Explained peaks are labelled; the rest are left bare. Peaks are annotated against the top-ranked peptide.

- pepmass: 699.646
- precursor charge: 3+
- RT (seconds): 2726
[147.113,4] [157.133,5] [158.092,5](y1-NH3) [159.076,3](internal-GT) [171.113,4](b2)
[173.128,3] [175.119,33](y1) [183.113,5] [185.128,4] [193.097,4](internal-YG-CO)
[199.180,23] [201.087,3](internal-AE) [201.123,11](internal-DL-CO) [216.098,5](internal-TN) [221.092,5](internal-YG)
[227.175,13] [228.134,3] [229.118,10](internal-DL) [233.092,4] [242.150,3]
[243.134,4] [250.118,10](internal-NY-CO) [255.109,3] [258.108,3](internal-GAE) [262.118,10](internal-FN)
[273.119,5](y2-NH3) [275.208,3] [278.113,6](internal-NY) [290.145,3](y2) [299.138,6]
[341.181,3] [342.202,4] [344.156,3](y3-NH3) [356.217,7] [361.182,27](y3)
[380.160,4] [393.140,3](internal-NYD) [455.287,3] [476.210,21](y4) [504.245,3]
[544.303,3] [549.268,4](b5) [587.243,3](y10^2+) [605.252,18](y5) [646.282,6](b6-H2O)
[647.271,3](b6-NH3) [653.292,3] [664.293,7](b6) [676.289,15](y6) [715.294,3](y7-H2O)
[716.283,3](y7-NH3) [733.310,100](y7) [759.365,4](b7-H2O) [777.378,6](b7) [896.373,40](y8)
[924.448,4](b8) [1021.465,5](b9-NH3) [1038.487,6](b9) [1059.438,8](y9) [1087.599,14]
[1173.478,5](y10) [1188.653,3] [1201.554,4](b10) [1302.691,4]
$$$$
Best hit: LGTNYDLFNYYGAEDADR
Chance of being right: 99%
Modifications: none | Molecular formula: C93H129N23O33 | Calculated mass: 2095.9123 Da | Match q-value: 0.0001 | Source protein: Pyruvate:ferredoxin oxidoreductase (nifJ, C7GD83)

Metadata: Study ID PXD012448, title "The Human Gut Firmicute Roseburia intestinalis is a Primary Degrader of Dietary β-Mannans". The specimen is from Roseburia intestinalis L1-82. The sample: strain: L1-82; genome: PRJNA30005; medium: YCFA with 0.5% glucose; time: mid-exponential phase. Protease: trypsin. Fragmentation by HCD; spectra measured on Q Exactive.